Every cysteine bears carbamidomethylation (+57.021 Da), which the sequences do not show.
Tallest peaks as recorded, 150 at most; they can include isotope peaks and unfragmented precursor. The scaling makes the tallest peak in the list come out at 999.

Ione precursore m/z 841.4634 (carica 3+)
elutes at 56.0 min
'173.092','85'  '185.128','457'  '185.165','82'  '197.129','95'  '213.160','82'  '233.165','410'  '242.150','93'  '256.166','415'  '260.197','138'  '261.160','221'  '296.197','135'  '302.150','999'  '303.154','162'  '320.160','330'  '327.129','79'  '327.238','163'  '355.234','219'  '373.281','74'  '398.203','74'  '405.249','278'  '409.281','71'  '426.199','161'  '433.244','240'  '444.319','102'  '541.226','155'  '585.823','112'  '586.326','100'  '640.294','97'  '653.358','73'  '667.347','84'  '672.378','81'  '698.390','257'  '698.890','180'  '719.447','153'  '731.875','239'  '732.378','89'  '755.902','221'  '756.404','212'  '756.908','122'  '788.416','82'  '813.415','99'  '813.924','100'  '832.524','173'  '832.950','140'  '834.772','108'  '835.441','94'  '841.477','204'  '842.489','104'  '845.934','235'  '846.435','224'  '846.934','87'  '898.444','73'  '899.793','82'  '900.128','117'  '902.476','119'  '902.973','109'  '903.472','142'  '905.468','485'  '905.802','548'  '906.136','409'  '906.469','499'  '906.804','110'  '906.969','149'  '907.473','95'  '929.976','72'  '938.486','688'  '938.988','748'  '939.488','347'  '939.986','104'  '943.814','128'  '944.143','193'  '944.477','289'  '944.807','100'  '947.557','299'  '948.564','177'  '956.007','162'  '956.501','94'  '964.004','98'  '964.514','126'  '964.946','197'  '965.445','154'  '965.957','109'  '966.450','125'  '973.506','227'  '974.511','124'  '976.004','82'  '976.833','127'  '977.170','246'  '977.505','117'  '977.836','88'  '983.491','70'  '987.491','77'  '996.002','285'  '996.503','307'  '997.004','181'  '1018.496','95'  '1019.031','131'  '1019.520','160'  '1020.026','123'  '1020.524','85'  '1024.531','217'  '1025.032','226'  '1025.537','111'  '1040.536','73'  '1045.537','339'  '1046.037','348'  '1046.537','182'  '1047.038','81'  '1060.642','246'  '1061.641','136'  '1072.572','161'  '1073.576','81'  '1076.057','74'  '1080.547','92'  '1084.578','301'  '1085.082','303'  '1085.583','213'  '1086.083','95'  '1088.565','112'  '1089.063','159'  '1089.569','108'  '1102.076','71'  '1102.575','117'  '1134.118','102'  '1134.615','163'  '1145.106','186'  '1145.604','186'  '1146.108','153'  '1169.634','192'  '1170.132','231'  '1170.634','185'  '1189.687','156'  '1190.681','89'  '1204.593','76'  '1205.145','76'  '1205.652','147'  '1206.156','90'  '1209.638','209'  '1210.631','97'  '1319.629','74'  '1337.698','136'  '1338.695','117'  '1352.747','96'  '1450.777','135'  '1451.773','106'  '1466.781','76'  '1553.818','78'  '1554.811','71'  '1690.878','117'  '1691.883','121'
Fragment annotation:
ion	m/z
y2 +IK	260.197
y3 +L	373.281
y4 +A	444.319
y6 +FQ	719.447
y7 +L	832.524
y8 +D	947.557
y9 +I	1060.642
y10 +E	1189.687
y11 +Y	1352.747
y12 +N	1466.781
y13 +S	1553.818
y16^2 +HVH	964.004
y18^2 +LQ	1084.578
y19^2 +V	1134.118
y20^2 +A	1169.634
y21^2 +A	1205.145
b2 +IA	185.128
b3 +A	256.166
b4 +V	355.234
b11^2	585.823
b12^2 +Y	667.347
b13^2 +E	731.875
b14^2 +I	788.416
b15^2 +D	845.934
b16^2 +L	902.476
b17^2 +F	976.004
y17-18^2	1019.031
y17-17^2	1019.520
y18-17^2	1076.057
a4	327.238
internal AAV	242.150
b11^2+i	586.326
b13^2+i	732.378
b15^2+i	846.435
b15^2+2i	846.934
b16^2+i	902.973
b16^2+2i	903.472
y8+i	948.564
y17-17^2+i	1020.026
y17-17^2+2i	1020.524
y9+i	1061.641
y18^2+i	1085.082
y18^2+2i	1085.583
y18^2+3i	1086.083
y19^2+i	1134.615
y20^2+i	1170.132
y20^2+2i	1170.634
y10+i	1190.681
y21^2+i	1205.652
y21^2+2i	1206.156
y13+i	1554.811
Putative peptide: IAAVLQHVHSNYEIDLFQALIK
Reliability: 99%
Modified residues: none | Monoisotopic mass: 2521.3693 Da | Mass error: -0.4 ppm | Bond coverage: 17 of 21 | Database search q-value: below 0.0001 | Protein: Alanine--tRNA ligase (alaS, Q0K823) | Position in protein: 240-261 | Organism: Cupriavidus necator | Order not shown by the fragments: L5-Q6, H7-H9, I21-K22

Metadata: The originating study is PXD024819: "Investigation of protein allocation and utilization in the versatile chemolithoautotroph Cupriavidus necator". Species: Cupriavidus necator H16. Conditions of this sample: strain: H16 (DSM 428); genome: GCA_000009285.2; material: whole cells; setting: chemostat steady state; medium: minimal medium, ammonium limitation (fructose carbon source); dilution rate: 0.20 per hour. Digest: trypsin. Instrument = Q Exactive HF; fragmentation = HCD.